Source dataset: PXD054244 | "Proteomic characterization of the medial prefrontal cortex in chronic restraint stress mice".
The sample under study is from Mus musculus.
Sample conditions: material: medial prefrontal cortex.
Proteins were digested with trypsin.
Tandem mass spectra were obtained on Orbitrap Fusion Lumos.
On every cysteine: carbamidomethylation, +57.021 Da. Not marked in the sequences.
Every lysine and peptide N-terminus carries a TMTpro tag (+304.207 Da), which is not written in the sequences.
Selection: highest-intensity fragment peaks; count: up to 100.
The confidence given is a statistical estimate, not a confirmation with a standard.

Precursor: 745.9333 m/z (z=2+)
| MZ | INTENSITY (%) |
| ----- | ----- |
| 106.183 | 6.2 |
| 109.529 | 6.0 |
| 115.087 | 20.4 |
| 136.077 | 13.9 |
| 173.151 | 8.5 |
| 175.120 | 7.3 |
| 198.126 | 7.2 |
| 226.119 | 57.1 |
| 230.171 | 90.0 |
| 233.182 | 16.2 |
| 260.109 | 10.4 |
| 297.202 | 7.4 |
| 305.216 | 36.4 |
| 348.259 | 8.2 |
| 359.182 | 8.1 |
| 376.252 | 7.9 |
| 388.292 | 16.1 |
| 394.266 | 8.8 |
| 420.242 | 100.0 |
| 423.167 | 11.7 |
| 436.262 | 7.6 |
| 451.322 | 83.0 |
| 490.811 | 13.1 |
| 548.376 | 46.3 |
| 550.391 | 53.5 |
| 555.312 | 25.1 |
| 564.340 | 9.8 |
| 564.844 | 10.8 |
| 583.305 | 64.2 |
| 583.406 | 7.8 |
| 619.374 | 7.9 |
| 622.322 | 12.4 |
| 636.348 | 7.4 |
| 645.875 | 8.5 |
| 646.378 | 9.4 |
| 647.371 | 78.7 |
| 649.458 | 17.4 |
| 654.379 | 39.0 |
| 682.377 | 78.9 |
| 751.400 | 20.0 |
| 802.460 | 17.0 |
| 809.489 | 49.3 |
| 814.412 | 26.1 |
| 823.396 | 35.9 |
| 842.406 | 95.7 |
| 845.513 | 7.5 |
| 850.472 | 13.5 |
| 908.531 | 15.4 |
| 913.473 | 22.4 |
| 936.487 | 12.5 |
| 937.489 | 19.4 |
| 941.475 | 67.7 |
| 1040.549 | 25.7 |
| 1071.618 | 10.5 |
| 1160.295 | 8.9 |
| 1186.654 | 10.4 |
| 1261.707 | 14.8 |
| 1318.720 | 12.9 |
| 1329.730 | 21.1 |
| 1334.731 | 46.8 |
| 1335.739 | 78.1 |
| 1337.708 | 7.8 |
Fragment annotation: 451.322 -> y1, 550.391 -> y2, 649.458 -> y3, 809.489 -> y4, 1071.618 -> y6, 420.242 -> b1, 583.305 -> b2, 682.377 -> b3, 842.406 -> b4, 941.475 -> b5, 1040.549 -> b6, 555.312 -> a2, 654.379 -> a3, 814.412 -> a4, 260.109 -> int VC, 136.077 -> immonium Y, 305.216 -> tag ion
Shortlist:
- DYVCVVK | 0.99
Modifications: only the fixed ones
Theoretical neutral mass: 1489.8460 Da
Explained intensity: 48%
Cleavages seen: 6 of 6
Residues whose order the peaks leave open: none